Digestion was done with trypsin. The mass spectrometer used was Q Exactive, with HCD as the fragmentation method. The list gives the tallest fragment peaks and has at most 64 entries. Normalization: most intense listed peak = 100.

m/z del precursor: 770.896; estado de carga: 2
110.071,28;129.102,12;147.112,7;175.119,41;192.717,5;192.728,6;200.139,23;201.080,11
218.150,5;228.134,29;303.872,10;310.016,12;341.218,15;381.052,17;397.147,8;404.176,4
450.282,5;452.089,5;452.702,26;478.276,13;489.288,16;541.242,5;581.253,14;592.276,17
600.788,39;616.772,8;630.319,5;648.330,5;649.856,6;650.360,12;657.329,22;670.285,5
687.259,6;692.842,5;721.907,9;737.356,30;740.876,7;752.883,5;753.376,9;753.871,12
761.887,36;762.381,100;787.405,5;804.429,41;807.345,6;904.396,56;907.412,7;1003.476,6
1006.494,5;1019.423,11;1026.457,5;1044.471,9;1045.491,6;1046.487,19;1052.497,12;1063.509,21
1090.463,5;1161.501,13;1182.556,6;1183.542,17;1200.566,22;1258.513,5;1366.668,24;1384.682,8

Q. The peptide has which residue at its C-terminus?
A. Arginine (R).

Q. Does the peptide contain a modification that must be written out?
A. No modification to report.

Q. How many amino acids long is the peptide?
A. Residues: 14.

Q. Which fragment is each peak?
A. 110.071 = immonium H, 175.119 = y1, 200.139 = a2, 228.134 = b2, 341.218 = b3, 397.147 = int HGSD, 450.282 = a4, 478.276 = b4, 489.288 = y4, 592.276 = y11-17(2+), 600.788 = y11(2+), 648.330 = y12-18(2+), 657.329 = y12(2+), 737.356 = b7, 761.887 = parent-18(2+), 762.381 = parent-17(2+), 787.405 = y7-17, 804.429 = y7, 1006.494 = y9, 1045.491 = y10-18, 1046.487 = y10-17, 1052.497 = b10, 1063.509 = y10, 1182.556 = y11-18, 1183.542 = y11-17, 1200.566 = y11, 1366.668 = b13

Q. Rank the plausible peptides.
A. NLIHGSDSVESARR (firm)

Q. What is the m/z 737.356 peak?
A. Identity of m/z 737.356: b7 - the first 7 residues (NLIHGSD), charge 1+.

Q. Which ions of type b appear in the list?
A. b2, b3, b4, b7, b10 and b13.